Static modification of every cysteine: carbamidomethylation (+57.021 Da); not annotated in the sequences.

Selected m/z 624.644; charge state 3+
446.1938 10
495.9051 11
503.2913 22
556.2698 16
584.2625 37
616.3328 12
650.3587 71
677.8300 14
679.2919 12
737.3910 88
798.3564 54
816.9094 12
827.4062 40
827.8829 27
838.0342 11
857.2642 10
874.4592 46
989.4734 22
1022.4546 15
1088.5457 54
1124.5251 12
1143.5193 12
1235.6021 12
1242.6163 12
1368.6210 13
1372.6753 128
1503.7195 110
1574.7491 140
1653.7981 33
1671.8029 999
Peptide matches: {"TVPAMHFVDHSFQVTR": "99%"}
Modified residues: none
Formula: C84H126N24O23S
Theoretical neutral mass: 1870.9148 Da
Cleavages seen: 11 of 15
Protein match: Zona pellucida-binding protein 2 (Zpbp2, Q6X786)
Position in protein: 258-273
Taxon: Mus musculus
Measured neutral mass: 1870.910 Da
Assignments: 503.2913 y4, 584.2625 internal-PAMHF, 650.3587 y5, 677.8300 y11-H2O 2+, 737.3910 y6, 827.4062 y14-H2O 2+, 827.8829 y14-NH3 2+, 874.4592 y7, 989.4734 y8, 1088.5457 y9, 1235.6021 y10, 1372.6753 y11, 1503.7195 y12, 1574.7491 y13, 1653.7981 y14-H2O, 1671.8029 y14

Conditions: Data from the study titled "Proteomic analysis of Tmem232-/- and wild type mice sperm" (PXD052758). The sample material stems from Mus musculus. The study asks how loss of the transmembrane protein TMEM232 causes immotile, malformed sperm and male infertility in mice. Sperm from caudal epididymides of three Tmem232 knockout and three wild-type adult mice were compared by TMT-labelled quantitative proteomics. Experimental condition: material: sperm from caudal epididymis; time: 8 weeks old; multiplexed genotypes: Tmem232 knockout and wild type. The protein sample was treated with trypsin for digestion. The peptides were measured on timsTOF Pro. Where isotope peaks gave a fragment's charge, it was converted to its singly charged m/z.